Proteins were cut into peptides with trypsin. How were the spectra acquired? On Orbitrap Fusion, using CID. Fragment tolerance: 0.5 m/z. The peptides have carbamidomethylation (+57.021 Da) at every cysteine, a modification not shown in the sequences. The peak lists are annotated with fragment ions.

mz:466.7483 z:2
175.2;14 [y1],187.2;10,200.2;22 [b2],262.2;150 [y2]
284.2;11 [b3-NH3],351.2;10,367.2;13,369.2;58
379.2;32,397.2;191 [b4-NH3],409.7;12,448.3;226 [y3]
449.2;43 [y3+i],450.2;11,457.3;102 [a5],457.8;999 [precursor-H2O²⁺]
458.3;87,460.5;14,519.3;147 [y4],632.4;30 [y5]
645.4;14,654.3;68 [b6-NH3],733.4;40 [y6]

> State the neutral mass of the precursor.
931.482 Da [(m/z − 1.00728) × 2].

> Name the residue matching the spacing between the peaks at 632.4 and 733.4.
The gap comes to 101.0. The residue that fits is threonine (T), residue mass 101.0.

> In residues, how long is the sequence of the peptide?
Residues: 8.

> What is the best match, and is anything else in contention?
QATLAWSR, 0.99